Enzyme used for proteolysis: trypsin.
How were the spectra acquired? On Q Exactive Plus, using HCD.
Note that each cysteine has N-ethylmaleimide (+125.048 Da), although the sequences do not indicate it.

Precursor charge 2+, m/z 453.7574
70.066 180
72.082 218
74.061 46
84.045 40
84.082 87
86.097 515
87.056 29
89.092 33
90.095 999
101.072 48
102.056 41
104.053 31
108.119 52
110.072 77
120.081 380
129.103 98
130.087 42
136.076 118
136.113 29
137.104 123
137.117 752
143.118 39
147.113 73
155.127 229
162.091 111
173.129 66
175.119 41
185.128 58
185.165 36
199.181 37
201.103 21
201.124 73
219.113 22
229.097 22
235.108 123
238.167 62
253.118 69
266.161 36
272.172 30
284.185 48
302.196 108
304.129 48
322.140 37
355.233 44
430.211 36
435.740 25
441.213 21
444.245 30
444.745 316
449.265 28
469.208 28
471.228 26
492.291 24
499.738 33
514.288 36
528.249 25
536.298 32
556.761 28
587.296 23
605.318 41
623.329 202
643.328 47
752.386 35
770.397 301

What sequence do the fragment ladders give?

The neutral mass is 905.500 Da for the 2+ precursor at m/z 453.7574.

y ions, from the C-terminus, starting at water plus a proton (19.018):
y1 155.127: +136.109 = K(+8.01)
y2 302.196: +147.069 = F
y3 449.265: +147.069 = F
y4 536.298: +87.033 = S
y5 623.329: +87.031 = S
y6 770.397: +147.068 = F
Mass difference, last y ion to MH+: 136.11 = K(+8.01)

The b series is read from the N-terminus and starts from a proton (1.007):
b? 284.185: +283.178 = residues not identified by this step
b? 605.318: +321.133 = residues not identified by this step
b? 752.386: +147.068 = F
Going from the last b ion to the whole peptide (MH+ minus water): 136.11 = K(+8.01)

For the matched peptide, K[+8.0142]FSSFFK[+8.0142], the calculated mass is 905.498 Da.

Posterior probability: 0.99
Explained peaks:
m/z 120.081: F immonium
m/z 137.117: y1-H2O
m/z 155.127: y1
m/z 284.185: b2
m/z 302.196: y2
m/z 304.129: FSS-H2O internal
m/z 322.140: FSS internal
m/z 449.265: y3
m/z 469.208: FSSF internal
m/z 536.298: y4
m/z 605.318: b5
m/z 623.329: y5
m/z 752.386: b6
m/z 770.397: y6